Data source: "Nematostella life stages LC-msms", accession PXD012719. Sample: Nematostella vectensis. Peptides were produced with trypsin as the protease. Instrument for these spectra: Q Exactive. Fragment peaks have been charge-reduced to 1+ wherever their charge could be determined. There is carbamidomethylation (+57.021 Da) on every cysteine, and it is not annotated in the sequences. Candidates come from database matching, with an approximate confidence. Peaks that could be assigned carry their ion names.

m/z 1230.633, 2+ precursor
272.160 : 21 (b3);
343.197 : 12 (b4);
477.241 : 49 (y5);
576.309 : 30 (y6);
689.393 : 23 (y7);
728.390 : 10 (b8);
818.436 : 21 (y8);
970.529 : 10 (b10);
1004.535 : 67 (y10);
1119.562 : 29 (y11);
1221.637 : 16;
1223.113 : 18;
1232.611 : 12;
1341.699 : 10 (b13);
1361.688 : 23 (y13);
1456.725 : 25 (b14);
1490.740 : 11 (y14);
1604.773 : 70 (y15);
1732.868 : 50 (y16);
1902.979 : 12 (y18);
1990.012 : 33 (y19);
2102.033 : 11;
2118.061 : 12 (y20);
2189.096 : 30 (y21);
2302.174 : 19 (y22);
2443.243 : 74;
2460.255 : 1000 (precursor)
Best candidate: SALAQSGLKNEEIDSVEIVGGSTR [0.99]
Calculated mass: 2459.2504 Da
Share of listed intensity explained: 92%
Bond coverage: 15 of 23
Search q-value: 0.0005